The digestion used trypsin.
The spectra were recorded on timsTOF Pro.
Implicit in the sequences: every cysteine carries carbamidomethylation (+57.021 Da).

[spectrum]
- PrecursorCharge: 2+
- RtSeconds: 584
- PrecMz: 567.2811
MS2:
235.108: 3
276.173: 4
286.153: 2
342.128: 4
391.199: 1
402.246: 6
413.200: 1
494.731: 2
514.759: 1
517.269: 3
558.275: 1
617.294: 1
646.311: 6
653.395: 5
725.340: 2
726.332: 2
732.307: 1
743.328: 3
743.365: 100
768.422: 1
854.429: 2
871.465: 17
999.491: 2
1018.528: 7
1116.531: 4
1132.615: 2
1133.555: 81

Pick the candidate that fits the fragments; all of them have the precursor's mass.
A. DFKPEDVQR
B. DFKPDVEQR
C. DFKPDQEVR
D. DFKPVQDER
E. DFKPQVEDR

DFKPEDVQR, choice A.

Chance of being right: 99%
Fragment annotation:
ion	m/z
y(3)	402.246
y(4)	517.269
y(5)	646.311
y(6)	743.365
y(7)	871.465
y(8)	1018.528
b(3)	391.199
b(5)	617.294
b(6)	732.307
y(2)-NH3	286.153
y(6)-NH3	726.332
y(7)-NH3	854.429
a(2)	235.108
precursor-H2O²⁺	558.275
precursor	1133.555
PED internal	342.128